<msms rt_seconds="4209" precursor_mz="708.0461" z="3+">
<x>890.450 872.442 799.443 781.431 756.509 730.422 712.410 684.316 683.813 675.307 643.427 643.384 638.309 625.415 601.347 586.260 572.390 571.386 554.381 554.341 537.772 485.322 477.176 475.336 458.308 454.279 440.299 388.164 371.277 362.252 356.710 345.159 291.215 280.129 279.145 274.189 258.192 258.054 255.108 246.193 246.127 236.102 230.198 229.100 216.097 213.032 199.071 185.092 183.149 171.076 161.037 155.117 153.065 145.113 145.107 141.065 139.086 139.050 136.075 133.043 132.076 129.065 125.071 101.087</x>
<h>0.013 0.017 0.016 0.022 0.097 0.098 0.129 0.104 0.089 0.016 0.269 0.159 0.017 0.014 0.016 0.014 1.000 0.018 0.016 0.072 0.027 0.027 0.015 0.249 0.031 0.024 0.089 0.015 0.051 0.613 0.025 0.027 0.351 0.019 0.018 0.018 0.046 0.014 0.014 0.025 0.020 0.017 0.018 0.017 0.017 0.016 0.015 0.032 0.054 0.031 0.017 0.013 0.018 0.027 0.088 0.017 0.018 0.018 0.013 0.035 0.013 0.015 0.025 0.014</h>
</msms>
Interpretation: (+144.10)-IISNASC(+57.02)TTNC(+57.02)LAPLAK(+144.10) (very high)
Molecular formula: C84[13C]6H156N24[15N]2O28S2
Theoretical neutral mass: 2121.1166 Da
Cleavages seen: 12 of 16
Protein: Glyceraldehyde-3-phosphate dehydrogenase (GAPDH, P04406)
Residues: 146-162
Observed mass: 2121.116 Da
Order not shown by the fragments: N4-A5, T8-C11
Interpreted peaks:
291.215: y1+
362.252: y2+
475.336: y3+
572.390: y4+
643.427: y5+
756.509: y6+
258.192: b1+
371.277: b2+
458.308: b3+
643.384: b5+
730.422: b6+
890.450: b7+
274.189: y1-NH3+
554.381: y4-H2O+
440.299: b3-H2O+
554.341: b4-H2O+
712.410: b6-H2O+
872.442: b7-H2O+
230.198: a1+
216.097: int TN
345.159: int C(+57.02)LA
388.164: int NC(+57.02)L
477.176: int C(+57.02)TTN
133.043: Imm-C(cam)
145.107: intact tag

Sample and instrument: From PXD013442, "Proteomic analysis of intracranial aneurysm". Organism of origin: Homo sapiens. Sample details: material: brain vessel tissue; groups in itraq mix: control and three intracranial aneurysm subgroups (pooled). Proteins were proteolysed with trypsin. Acquired on LTQ Orbitrap with HCD.